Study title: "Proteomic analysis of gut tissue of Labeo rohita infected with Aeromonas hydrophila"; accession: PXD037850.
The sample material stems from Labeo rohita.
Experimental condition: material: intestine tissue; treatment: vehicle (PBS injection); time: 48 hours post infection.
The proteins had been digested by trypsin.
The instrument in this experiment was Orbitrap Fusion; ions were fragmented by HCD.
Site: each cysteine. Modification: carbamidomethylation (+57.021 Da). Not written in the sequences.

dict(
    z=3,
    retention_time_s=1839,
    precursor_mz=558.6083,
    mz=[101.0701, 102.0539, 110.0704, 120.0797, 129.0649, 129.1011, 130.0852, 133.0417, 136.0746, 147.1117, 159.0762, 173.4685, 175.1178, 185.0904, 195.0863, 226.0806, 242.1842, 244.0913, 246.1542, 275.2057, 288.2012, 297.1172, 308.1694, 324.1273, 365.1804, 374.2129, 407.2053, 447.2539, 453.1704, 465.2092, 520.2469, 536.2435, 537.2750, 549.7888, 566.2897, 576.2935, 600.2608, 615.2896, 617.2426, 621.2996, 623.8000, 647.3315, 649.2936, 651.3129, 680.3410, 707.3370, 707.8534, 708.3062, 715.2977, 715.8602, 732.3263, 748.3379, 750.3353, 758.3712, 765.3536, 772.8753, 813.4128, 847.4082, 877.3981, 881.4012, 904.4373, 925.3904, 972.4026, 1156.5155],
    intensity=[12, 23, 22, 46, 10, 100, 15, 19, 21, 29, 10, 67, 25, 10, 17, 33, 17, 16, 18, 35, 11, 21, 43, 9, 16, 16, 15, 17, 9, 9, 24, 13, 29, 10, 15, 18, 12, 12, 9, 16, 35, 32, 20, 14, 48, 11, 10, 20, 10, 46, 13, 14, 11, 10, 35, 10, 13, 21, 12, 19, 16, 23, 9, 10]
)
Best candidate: ENALDRAEQAEGDKK [confident, 99%]
PTMs: none; Calculated monoisotopic mass: 1672.8016 Da; Intensity explained: 42%; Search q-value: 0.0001; Protein match: Serine beta-lactamase mitochondrial isoform X1 (ROHU_021114, A0A498MZD1)
Interpreted peaks:
129.1011	y1-H2O
680.3410	y12(2+)
715.8602	y13(2+)
275.2057	y2
623.8000	y11(2+)
226.0806	b2-H2O
647.3315	y6
147.1117	y1
102.0539	a1
297.1172	b3-H2O
881.4012	b8-H2O
576.2935	y5
447.2539	y4
244.0913	b2
904.4373	y8
130.0852	y1-NH3
566.2897	y10(2+)
615.2896	y11-NH3(2+)
101.0701	Imm-Q
772.8753	y14(2+)